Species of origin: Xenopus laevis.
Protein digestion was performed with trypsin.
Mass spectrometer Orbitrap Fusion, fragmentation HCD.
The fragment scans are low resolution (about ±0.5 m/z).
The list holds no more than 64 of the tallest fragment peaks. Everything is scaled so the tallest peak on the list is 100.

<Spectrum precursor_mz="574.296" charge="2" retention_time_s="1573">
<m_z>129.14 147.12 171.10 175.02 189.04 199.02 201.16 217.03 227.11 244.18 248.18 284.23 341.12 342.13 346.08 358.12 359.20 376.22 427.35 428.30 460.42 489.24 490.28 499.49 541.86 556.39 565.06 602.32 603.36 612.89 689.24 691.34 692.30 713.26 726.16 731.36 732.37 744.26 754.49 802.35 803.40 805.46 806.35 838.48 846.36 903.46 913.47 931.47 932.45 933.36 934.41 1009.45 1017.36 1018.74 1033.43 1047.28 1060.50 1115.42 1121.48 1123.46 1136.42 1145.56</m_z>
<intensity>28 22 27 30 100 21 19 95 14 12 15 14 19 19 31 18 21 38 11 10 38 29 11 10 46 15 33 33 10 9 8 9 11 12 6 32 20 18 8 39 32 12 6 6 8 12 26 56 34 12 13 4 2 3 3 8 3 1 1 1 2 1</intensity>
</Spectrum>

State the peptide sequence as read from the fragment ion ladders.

Taking the precursor at m/z 574.296 with its charge of 2+, we get a neutral mass of 1146.577 Da.

y series, C-terminal residue first, counted from water plus a proton (19.018):
y1 147.12: +128.10 = K/Q
y2 248.18: +101.06 = T
y3 376.22: +128.04 = K/Q
y4 489.24: +113.02 = L/I
y5 602.32: +113.08 = L/I
y6 731.36: +129.04 = E
y7 802.35: +70.99 = A
y8 931.47: +129.12 = E
y9 1060.50: +129.03 = E
Subtract the last y ion from the whole peptide (MH+): 87.08 = S

b ions in order from the N-terminus, measured from a proton (1.007):
b2 217.03: +216.02 = a gap (could be C + L/I, or D + T, or E + S, in either order)
b3 346.08: +129.05 = E

For the matched peptide, SEEAELLQTK, the calculated mass is 1146.577 Da. Caveat: nothing in these steps tells L from I or K from Q.

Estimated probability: 99%
Peak identities:
147.12,y1
248.18,y2
376.22,y3
489.24,y4
602.32,y5
731.36,y6
802.35,y7
931.47,y8
1060.50,y9
217.03,b2
346.08,b3
129.14,y1-H2O
358.12,y3-H2O
359.20,y3-NH3
913.47,y8-H2O
199.02,b2-H2O
189.04,a2
565.06,prec-H2O++
490.28,y4 isotope
603.36,y5 isotope
932.45,y8 isotope